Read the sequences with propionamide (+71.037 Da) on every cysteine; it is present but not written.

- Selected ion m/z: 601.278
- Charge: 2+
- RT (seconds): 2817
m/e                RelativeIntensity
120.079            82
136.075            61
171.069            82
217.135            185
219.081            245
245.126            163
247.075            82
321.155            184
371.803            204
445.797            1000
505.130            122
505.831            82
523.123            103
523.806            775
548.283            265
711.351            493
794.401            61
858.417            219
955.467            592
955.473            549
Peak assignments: 321.155 = y2 +CK, 548.283 = y5 +GGL, 711.351 = y6 +Y, 858.417 = y7 +F, 955.473 = y8 +P, 247.075 = b2 +DM, 219.081 = a2, 120.079 = immonium F, 136.075 = immonium Y
First choice: DMPFYGGLCK
Match confidence: 90%
Formula: C54H80N12O15S2; Theoretical neutral mass: 1200.5308 Da; From protein: Nucleoside diphosphate kinase B (LOC127374644, A0A8C4HBL2); Organism: Dicentrarchus labrax; Residues the ladder does not order: D1-M2, G6-L8, C9-K10

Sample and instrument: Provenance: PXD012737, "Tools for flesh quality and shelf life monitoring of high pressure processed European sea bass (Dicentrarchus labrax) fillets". Sample organism: Dicentrarchus labrax. Experimental condition: run type: pooled QC. Proteolysis: trypsin. Spectrometer: TripleTOF 5600.